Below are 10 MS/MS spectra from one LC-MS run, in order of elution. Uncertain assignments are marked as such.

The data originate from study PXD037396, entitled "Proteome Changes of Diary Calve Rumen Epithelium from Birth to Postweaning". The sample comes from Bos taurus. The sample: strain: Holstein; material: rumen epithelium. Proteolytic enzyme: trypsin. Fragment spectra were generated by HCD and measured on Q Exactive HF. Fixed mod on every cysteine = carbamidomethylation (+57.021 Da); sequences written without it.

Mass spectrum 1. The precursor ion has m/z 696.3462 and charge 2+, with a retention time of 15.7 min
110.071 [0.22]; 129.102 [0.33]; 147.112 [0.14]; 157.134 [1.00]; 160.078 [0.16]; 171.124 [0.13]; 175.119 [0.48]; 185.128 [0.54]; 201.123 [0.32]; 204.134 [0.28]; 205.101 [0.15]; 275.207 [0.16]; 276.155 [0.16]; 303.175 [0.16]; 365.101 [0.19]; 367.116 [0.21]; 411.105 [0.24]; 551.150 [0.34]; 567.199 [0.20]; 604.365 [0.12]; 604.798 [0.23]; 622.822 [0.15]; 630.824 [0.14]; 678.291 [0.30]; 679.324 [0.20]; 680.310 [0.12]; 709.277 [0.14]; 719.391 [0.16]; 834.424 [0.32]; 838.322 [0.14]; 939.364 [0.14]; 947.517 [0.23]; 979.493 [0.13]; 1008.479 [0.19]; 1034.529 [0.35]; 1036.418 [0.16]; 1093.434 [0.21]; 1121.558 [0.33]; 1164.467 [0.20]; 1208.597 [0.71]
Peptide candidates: {"MTEDNKDLLQGK": 0.50}
What each peak is:
m/z 147.11: y1
m/z 204.13: y2
m/z 630.82: y11++
m/z 129.10: y1-H2O
m/z 205.10: a2

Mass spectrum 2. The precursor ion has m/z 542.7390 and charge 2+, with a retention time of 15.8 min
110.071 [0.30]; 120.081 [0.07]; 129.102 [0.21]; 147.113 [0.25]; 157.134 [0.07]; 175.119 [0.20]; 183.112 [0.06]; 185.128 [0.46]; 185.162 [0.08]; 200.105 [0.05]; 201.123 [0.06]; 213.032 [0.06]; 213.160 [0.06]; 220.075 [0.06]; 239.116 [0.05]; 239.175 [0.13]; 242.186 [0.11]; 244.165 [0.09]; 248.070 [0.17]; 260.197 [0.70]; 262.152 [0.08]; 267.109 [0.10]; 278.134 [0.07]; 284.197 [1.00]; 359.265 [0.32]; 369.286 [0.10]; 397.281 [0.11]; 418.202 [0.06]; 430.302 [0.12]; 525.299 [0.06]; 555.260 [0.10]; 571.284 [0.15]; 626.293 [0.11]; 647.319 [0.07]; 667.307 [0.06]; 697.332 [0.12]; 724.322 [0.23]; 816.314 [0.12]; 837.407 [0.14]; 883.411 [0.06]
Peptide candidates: {"SCLGGSDNFK": 0.85}
Share of listed intensity explained: 18%
Protein's organism: Bos taurus
Cleavage: one end was not made by the enzyme
Order not fixed by the main ion series: S1-C2, G5-F9
What each peak is:
m/z 147.11: y1
m/z 667.31: y6
m/z 724.32: y7
m/z 837.41: y8
m/z 248.07: b2
m/z 129.10: y1-H2O
m/z 220.08: a2
m/z 120.08: imm. F

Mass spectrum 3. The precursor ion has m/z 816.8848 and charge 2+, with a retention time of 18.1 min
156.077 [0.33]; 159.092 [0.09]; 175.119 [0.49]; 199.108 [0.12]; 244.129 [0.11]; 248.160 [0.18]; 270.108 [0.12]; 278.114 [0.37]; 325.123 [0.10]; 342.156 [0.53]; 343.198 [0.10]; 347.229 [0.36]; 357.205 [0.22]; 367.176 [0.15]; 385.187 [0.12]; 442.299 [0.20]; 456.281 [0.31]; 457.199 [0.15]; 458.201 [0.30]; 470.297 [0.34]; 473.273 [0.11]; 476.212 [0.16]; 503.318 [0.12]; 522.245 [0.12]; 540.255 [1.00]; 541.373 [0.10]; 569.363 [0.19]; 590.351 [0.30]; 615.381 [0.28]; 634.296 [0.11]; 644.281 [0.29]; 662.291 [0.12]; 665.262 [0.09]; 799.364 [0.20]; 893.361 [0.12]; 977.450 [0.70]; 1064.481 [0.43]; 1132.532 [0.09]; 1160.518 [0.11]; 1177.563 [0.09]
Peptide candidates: {"GQGPDLSPTSTDTEAR isolated at M+1": 0.80}
What each peak is:
m/z 175.12: y1
m/z 977.45: y9
m/z 1064.48: y10
m/z 1177.56: y11

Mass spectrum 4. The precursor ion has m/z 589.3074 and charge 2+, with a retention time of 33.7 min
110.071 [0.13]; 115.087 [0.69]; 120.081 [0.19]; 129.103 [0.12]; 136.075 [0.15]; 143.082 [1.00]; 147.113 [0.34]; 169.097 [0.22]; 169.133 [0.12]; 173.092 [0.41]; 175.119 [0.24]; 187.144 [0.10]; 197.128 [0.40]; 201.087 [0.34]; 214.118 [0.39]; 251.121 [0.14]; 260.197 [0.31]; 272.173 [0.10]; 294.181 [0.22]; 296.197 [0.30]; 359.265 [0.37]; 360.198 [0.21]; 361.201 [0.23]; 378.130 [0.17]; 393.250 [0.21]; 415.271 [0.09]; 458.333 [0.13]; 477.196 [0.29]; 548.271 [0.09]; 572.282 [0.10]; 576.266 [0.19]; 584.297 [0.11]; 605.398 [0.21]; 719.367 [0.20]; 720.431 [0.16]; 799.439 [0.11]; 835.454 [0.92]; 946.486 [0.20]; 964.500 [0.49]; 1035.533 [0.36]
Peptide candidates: {"AAAEN[Deamidated]DFVVLK": 0.99}
Share of listed intensity explained: 66%
Protein's organism: Bos taurus
Order not fixed by the main ion series: none
What each peak is:
m/z 147.11: y1
m/z 260.20: y2
m/z 359.27: y3
m/z 458.33: y4
m/z 605.40: y5
m/z 720.43: y6
m/z 835.45: y7
m/z 964.50: y8
m/z 1035.53: y9
m/z 143.08: b2
m/z 214.12: b3
m/z 129.10: y1-H2O
m/z 946.49: y8-H2O
m/z 115.09: a2
m/z 173.09: int AE-CO
m/z 201.09: int AE
m/z 378.13: int N[Deamidated]DF
m/z 477.20: int N[Deamidated]DFV
m/z 120.08: imm. F

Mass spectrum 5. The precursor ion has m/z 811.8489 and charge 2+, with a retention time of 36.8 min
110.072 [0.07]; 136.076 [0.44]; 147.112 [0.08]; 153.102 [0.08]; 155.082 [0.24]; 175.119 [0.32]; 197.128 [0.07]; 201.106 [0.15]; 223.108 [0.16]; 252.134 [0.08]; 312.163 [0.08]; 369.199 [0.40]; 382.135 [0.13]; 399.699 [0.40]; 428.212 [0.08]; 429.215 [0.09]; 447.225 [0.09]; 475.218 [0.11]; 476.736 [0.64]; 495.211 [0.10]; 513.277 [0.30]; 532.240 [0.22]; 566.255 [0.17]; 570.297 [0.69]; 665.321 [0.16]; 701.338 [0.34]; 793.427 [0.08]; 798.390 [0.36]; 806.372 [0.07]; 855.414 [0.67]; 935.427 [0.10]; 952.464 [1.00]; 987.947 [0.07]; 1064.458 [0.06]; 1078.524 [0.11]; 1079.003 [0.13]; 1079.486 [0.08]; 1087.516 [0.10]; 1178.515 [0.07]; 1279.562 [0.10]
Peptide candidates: {"DDITNEEYGEFYK": 0.85}
Share of listed intensity explained: 11%
Cleavage: one end was not made by the enzyme
Order not fixed by the main ion series: D1-I3, Y8-Y12
What each peak is:
m/z 147.11: y1
m/z 806.37: y6
m/z 935.43: y7
m/z 1064.46: y8
m/z 1178.52: y9
m/z 1279.56: y10
m/z 136.08: imm. Y

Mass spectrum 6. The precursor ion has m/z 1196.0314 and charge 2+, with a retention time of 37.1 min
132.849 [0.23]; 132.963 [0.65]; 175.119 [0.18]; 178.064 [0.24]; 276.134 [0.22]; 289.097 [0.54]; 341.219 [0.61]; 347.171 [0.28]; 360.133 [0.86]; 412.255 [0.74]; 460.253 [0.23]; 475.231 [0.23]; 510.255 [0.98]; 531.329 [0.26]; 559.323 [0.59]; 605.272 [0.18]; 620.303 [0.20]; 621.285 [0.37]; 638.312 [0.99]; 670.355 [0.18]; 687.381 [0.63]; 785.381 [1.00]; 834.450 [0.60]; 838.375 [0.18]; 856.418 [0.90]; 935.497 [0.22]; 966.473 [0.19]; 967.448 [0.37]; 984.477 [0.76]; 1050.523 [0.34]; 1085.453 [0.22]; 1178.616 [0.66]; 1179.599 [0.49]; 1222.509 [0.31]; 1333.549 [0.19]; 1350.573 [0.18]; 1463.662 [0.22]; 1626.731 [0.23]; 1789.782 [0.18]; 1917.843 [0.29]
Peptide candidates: {"CQAIGAYYIQHTCFQDESAK isolated at M+1": 0.90}
Share of listed intensity explained: 19%
Protein's organism: Bos taurus
Order not fixed by the main ion series: C1-Q2, G5-A6, T12-K20
What each peak is:
m/z 1085.45: y9
m/z 1222.51: y10
m/z 1350.57: y11
m/z 1463.66: y12
m/z 1626.73: y13
m/z 1789.78: y14
m/z 1917.84: y16
m/z 289.10: b2
m/z 360.13: b3
m/z 1333.55: y11-NH3

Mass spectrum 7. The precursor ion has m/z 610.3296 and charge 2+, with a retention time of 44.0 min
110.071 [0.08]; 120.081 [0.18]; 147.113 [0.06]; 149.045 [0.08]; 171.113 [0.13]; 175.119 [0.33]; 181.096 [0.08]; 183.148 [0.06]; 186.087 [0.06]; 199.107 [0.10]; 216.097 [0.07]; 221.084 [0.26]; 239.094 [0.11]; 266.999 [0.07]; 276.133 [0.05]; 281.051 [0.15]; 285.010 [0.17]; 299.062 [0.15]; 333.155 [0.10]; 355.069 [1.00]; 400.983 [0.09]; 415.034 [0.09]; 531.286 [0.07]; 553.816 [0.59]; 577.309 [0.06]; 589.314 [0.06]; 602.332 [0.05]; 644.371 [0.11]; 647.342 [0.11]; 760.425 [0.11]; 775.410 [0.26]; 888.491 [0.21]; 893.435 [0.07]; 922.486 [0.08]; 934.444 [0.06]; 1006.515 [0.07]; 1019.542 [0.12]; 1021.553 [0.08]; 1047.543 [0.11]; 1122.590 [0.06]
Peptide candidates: {"PTVEVDLFTAK": 0.70}
What each peak is:
m/z 147.11: y1
m/z 922.49: y8
m/z 1021.55: y9
m/z 1122.59: y10
m/z 199.11: b2
m/z 181.10: b2-H2O
m/z 171.11: a2
m/z 120.08: imm. F

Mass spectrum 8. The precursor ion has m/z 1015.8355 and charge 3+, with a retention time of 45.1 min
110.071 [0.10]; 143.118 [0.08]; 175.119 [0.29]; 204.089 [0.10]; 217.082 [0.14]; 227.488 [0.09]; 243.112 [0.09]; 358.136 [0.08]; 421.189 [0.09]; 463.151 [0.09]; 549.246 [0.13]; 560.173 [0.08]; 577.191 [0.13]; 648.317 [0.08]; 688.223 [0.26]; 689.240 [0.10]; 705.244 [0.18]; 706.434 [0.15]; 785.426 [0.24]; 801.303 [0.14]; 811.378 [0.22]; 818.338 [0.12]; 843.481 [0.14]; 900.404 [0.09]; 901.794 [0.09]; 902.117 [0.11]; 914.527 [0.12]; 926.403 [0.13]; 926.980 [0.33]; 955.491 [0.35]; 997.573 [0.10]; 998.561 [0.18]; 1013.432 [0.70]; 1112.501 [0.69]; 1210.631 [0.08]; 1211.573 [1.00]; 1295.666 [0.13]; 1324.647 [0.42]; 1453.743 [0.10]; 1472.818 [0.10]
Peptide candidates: {"GLDGP[Oxidation]P[Oxidation]GPDGLQGP[Oxidation]P[Oxidation]GPP[Oxidation]GTSSIAHGFLITR": 0.30}
What each peak is:
m/z 175.12: y1
m/z 706.43: y6
m/z 843.48: y7
m/z 914.53: y8
m/z 785.43: y15++
m/z 926.98: y18++
m/z 955.49: y19++
m/z 1210.63: y24++
m/z 1295.67: y26++
m/z 143.12: a2
m/z 110.07: imm. H

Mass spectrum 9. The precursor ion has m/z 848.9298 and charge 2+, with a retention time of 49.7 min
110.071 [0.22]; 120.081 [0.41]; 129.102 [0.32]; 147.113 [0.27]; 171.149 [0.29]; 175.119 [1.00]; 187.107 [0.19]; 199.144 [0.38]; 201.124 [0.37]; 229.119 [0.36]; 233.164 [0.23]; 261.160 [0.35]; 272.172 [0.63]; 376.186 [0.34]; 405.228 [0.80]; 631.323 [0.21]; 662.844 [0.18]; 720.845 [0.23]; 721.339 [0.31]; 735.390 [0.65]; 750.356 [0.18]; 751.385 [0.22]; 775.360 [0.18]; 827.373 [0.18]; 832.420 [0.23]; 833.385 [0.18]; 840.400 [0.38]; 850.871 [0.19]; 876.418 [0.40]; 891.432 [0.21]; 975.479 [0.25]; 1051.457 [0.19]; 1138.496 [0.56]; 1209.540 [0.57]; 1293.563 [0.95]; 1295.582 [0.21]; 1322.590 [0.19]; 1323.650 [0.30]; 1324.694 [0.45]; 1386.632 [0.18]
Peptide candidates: {"VVITDGHVTGSPCGGIK": 0.80}
What each peak is:
m/z 147.11: y1
m/z 631.32: y6
m/z 876.42: y9
m/z 975.48: y10
m/z 199.14: b2
m/z 1323.65: b13
m/z 129.10: y1-H2O
m/z 171.15: a2
m/z 110.07: imm. H

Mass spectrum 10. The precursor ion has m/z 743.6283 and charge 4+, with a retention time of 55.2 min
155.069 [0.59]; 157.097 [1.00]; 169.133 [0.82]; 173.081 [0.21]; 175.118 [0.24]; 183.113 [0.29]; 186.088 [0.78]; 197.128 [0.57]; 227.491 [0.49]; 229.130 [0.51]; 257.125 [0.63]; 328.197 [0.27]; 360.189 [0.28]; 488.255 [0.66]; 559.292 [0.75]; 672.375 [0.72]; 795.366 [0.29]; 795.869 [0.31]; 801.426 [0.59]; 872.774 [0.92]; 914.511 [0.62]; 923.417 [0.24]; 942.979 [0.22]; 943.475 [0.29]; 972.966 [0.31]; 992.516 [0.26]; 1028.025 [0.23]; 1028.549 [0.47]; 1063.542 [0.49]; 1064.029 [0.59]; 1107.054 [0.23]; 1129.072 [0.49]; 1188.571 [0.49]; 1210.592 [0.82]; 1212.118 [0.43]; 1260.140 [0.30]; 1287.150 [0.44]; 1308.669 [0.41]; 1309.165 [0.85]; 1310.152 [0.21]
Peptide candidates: {"VGAGAPVYMAAVLEYLTAEILELAGNAAR, carrying a calcium ion in place of two protons (+37.947 Da) at an undetermined site": 0.90}
What each peak is:
m/z 175.12: y1
m/z 488.26: y5
m/z 559.29: y6
m/z 672.38: y7
m/z 801.43: y8
m/z 914.51: y9
m/z 942.98: y17++
m/z 992.52: y18++
m/z 1028.03: y19++
m/z 1063.54: y20++
m/z 1129.07: y21++
m/z 1210.59: y22++
m/z 1260.14: y23++
m/z 1308.67: y24++
m/z 157.10: b2
m/z 229.13: y2-NH3
m/z 169.13: int PV-CO
m/z 186.09: int NA
m/z 197.13: int PV
m/z 257.13: int NAA
m/z 360.19: int PVY
m/z 943.48: y17++ 13C
m/z 1309.17: y24++ 13C